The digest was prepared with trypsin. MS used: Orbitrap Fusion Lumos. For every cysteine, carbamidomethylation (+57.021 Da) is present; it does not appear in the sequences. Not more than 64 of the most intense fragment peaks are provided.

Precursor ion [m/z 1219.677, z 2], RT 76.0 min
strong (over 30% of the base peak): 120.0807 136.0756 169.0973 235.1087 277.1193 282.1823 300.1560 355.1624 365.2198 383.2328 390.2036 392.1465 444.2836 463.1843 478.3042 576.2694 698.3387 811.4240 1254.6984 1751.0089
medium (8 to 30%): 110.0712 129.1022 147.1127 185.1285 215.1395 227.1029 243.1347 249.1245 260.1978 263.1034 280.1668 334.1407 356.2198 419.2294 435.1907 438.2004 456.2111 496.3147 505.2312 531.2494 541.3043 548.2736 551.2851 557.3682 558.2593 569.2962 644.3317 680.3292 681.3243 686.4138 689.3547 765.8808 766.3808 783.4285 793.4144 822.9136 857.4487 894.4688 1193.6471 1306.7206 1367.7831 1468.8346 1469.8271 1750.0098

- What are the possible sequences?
  IADFELPAITIPEQTIEIPSLK
Match probability: 99%

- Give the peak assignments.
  {"F immonium": 120.0807, "y1-H2O": 129.1022, "y1": 147.1127, "b2": 185.1285, "y2": 260.1978, "internal LPA": 282.1823, "b3": 300.1560, "internal ADF": 334.1407, "internal PEQ": 355.1624, "internal IEI": 356.2198, "internal PAIT": 383.2328, "internal FEL": 390.2036, "internal DFE": 392.1465, "y4": 444.2836, "internal PEQT": 456.2111, "internal ADFE": 463.1843, "internal PAITI": 496.3147, "internal DFEL": 505.2312, "a5": 548.2736, "y5": 557.3682, "b5-H2O": 558.2593, "internal PEQTI": 569.2962, "b5": 576.2694, "y6": 686.4138, "b6": 689.3547, "internal PEQTIE": 698.3387, "b8": 857.4487, "y11": 1254.6984, "y12": 1367.7831, "y13": 1468.8346, "y13 iso1": 1469.8271, "y16": 1750.0098, "y16 iso1": 1751.0089}

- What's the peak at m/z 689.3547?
  m/z 689.3547: b6, the first 6 residues (IADFEL), charge 1+.

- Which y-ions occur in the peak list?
  y1, y2, y4, y5, y6, y11, y12, y13 and y16.